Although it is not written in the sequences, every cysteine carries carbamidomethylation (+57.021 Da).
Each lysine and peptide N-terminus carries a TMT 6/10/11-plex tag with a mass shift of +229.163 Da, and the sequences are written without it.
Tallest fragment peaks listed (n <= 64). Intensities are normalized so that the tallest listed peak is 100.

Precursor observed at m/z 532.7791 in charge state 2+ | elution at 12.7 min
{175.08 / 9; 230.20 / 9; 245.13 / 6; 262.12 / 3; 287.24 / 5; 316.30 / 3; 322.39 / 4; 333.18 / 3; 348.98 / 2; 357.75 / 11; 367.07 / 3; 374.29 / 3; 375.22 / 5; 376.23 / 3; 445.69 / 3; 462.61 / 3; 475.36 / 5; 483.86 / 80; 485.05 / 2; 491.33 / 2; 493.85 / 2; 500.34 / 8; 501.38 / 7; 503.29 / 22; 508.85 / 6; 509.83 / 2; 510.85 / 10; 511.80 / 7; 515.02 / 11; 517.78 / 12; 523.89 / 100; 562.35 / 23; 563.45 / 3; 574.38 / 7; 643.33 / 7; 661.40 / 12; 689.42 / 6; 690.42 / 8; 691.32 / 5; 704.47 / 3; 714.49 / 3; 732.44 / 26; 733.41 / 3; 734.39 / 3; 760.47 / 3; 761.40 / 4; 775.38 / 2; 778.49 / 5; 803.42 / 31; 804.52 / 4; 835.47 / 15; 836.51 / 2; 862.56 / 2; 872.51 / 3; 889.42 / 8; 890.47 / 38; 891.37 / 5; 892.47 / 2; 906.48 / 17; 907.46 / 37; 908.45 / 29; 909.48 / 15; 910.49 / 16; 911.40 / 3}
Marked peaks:
175.08	y1
262.12	y2
333.18	y3
491.33	y5
562.35	y6
778.49	y8
287.24	b1
374.29	b2
503.29	b3
574.38	b4
661.40	b5
732.44	b6
803.42	b7
890.47	b8
245.13	y2-17
316.30	y3-17
760.47	y8-18
761.40	y8-17
643.33	b5-18
714.49	b6-18
872.51	b8-18
475.36	a3
523.89	p-18(2+)
563.45	y6 iso1
733.41	b6 iso1
804.52	b7 iso1
891.37	b8 iso1
Hits:
  GSEASAASR | confident
Molecular formula: C39[13C]4H74N13[15N]O17 | Calculated mass: 1063.5461 Da | Error: -2.3 ppm | Explained intensity: 48% | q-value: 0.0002

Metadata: Sample: Homo sapiens. Digestion: trypsin. MS2 spectra: CID, acquired on Orbitrap Fusion Lumos. Low-resolution MS/MS; allow 0.5 m/z on fragment masses.